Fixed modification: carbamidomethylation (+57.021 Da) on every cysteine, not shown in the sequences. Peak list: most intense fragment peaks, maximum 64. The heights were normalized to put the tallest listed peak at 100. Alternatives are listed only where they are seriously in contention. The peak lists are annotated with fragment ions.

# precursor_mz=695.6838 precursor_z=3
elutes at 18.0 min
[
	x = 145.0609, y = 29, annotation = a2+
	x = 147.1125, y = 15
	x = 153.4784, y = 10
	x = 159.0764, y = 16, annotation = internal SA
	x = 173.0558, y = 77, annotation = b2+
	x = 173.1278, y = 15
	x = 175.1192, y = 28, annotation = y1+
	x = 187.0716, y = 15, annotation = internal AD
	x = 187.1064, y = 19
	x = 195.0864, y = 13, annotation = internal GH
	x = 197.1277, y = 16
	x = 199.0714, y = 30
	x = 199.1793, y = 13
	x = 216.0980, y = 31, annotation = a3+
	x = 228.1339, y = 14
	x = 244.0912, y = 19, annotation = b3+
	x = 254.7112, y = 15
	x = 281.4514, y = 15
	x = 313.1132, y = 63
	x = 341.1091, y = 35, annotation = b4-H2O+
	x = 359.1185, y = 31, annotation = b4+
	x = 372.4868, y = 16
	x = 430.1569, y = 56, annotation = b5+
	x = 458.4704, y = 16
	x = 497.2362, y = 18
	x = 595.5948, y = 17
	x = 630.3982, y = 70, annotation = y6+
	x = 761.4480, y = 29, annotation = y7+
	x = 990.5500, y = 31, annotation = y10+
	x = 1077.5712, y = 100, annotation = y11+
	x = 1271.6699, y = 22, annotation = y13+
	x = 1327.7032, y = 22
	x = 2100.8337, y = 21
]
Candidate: N[Deamidated]GADALISAGHSGATMGLATLR (very likely, 90%)
Formula: C86H145N27O31S
Explained intensity: 64%
Bonds covered: 10 of 21
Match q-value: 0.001
From protein: Phosphate acyltransferase (plsX, O24993)
Location: 88-109
Observed mass: 2084.030 Da

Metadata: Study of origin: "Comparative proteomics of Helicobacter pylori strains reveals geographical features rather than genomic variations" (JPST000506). Experimental condition: organism: Helicobacter pylori. Peptides were produced with trypsin as the protease.